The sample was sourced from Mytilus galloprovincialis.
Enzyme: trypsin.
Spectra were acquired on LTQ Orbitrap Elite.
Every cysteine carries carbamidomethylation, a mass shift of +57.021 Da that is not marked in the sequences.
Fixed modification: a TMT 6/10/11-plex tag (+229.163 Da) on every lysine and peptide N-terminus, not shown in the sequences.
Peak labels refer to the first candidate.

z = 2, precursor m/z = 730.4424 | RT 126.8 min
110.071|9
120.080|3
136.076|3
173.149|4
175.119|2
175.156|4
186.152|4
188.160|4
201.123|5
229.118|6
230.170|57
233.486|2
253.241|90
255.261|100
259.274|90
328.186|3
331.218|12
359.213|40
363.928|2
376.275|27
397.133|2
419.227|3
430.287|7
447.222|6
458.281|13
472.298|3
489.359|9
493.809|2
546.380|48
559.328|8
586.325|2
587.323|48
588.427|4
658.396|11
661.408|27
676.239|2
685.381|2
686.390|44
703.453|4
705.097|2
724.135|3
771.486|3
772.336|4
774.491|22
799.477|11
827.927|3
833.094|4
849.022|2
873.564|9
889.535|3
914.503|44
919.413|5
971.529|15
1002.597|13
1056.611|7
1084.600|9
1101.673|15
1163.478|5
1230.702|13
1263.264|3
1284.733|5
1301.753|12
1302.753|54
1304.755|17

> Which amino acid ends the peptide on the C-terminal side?
Lysine, K.

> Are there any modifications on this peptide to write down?
No, there is none to report.

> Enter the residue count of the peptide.
Length: 9 residues.

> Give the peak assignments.
376.275 y1 +K; 489.359 y2 +I; 546.380 y3 +G; 661.408 y4 +D; 774.491 y5 +I; 873.564 y6 +V; 1002.597 y7 +E; 1101.673 y8 +V; 359.213 b1 +E; 458.281 b2 +V; 587.323 b3 +E; 686.390 b4 +V; 799.477 b5 +I; 914.503 b6 +D; 971.529 b7 +G; 1084.600 b8 +I; 331.218 a1; 430.287 a2; 559.328 a3; 658.396 a4; 771.486 a5; 1056.611 a8; 201.123 VE-CO internal; 229.118 VE internal; 328.186 VEV internal; 230.170 intact tag

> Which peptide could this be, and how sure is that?
EVEVIDGIK - very high, 99%

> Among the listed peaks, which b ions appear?
b1, b2, b3, b4, b5, b6, b7 and b8.

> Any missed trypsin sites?
None present.

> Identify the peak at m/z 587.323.
You are looking at b3 at m/z 587.323, which corresponds to the first 3 residues (EVE), charge 1+.